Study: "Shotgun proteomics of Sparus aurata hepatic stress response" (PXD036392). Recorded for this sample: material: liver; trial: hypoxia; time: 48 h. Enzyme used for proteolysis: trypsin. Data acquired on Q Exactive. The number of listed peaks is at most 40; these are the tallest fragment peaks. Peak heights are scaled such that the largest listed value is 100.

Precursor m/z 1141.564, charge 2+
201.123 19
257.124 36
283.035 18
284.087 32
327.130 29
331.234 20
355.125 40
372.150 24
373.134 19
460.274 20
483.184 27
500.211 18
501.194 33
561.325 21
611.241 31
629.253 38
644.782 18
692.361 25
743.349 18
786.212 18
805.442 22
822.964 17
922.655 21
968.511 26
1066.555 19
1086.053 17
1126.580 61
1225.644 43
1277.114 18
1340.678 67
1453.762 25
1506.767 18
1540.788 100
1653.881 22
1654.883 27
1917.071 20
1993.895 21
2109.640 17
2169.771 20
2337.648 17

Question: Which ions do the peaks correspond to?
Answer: 1540.79 = y14, 1340.68 = y12, 1126.58 = y10, 1225.64 = y11, 355.13 = b4-H2O, 629.25 = b6, 257.12 = QQ internal, 501.19 = b5, 284.09 = b3-H2O, 611.24 = b6-H2O, 483.18 = b5-H2O, 1654.88 = y15 13C, 968.51 = y8, 1453.76 = y13, 692.36 = y6, 372.15 = DGAQ internal, 805.44 = y7, 1653.88 = y15, 561.33 = y5, 331.23 = y3, 460.27 = y4, 373.13 = b4, 201.12 = y2-NH3

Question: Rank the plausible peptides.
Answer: EDGAQQISLDVGTYLMTELAK
Match confidence: very strong

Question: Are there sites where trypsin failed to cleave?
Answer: Zero missed sites.

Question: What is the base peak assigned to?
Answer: m/z 1540.788 = y14; the last 14 residues (SLDVGTYLMTELAK), charge 1+.

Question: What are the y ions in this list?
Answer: y3, y4, y5, y6, y7, y8, y10, y11, y12, y13, y14 and y15.

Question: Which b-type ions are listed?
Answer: b4, b5 and b6.